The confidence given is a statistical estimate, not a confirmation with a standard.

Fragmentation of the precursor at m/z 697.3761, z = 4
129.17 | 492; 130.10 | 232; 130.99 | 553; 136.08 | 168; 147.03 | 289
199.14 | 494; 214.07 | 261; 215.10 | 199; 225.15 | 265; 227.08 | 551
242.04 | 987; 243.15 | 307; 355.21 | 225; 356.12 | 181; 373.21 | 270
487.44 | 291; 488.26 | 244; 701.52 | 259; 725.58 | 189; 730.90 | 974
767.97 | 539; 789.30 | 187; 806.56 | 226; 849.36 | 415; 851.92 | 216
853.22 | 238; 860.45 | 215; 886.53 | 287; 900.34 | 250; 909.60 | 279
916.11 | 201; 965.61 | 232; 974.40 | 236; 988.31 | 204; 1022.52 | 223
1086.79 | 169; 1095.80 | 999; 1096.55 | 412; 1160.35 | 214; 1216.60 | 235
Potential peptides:
#1 LQLLEPFDKWDGKDLENMQILIK 99%
Theoretical neutral mass: 2785.4724 Da
Matched intensity: 60%
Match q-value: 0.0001
Neutral mass: 2785.475 Da
Order taken from the database: L1-Q2, P6-D8, W10-D11, G12-K13, D14-L15, E16-Q19
Labelled peaks:
- 1095.80: y(18)++
- 242.04: b(2)+
- 730.90: y(18)+++
- 130.99: y(2)++
- 767.97: b(19)+++
- 129.17: y(1)-H2O+
- 849.36: y(21)+++
- 147.03: y(1)+
- 373.21: y(3)+
- 225.15: b(2)-NH3+
- 214.07: a(2)+
- 701.52: y(12)++
- 900.34: b(15)++
- 1216.60: y(10)+
- 355.21: b(3)+
- 851.92: y(14)++
- 1160.35: y(19)++
- 988.31: y(8)+
- 916.11: y(15)++
- 1086.79: b(18)++ or y(18)-H2O++

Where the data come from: Taxon: Xenopus laevis. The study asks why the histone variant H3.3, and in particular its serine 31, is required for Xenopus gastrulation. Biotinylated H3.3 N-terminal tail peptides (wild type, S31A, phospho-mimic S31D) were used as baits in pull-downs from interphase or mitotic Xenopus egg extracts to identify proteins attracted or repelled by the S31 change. Sample conditions: material: egg extract; extract: biotinylated H3.3 N-terminal tail peptide pull-down, streptavidin beads. Digested with trypsin. Recorded with HCD fragmentation (instrument: Orbitrap Fusion). Low-resolution MS/MS; allow 0.5 m/z on fragment masses.